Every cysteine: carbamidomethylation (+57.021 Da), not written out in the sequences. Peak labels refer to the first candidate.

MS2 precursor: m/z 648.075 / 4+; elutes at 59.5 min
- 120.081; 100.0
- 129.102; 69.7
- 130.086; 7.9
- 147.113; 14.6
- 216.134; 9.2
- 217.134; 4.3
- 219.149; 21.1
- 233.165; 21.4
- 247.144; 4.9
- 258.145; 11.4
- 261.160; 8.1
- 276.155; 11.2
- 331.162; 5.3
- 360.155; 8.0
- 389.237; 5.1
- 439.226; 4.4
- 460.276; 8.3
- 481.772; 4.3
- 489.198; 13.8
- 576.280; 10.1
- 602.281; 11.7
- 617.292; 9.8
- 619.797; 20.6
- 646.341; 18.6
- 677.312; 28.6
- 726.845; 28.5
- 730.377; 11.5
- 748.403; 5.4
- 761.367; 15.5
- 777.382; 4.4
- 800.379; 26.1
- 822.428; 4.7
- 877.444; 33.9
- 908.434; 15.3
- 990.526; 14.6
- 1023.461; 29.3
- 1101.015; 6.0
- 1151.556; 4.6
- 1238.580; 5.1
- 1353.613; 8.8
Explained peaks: 147.113 y1, 276.155 y2, 389.237 y3, 460.276 y4, 646.341 y6, 761.367 y7, 908.434 y8, 1023.461 y9, 1151.556 y10, 576.280 y10^2+, 1238.580 y11, 619.797 y11^2+, 1353.613 y12, 677.312 y12^2+, 726.845 y13^2+, 800.379 y14^2+, 261.160 b2, 748.403 b6, 877.444 b7, 439.226 b7^2+, 990.526 b8, 1101.015 b19^2+, 129.102 y1-H2O, 130.086 y1-NH3, 258.145 y2-H2O, 233.165 a2, 216.134 internal SK, 219.149 internal FV-CO, 247.144 internal FV, 331.162 internal DSK, 360.155 internal PFD, 489.198 internal PFDE, 602.281 internal PFDEL, 120.081 F immonium
Sequence: LFKPFDELFVDSKDFDGEALEK (0.99)
Elemental formula: C121H177N25O38
Calculated mass: 2588.2686 Da
Share of listed intensity explained: 94%
Backbone bonds with an ion: 16 of 21
Observed mass: 2588.271 Da

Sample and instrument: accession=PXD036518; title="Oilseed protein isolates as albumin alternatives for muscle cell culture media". Sample conditions: organism: Brassica napus; material: rapeseed protein isolate; extract: alkaline extraction, acid precipitation, soluble at pH 7.2, ultrafiltration 3 kDa. Protease used: trypsin. The mass spectrometer used was Orbitrap Exploris 480, with HCD as the fragmentation method.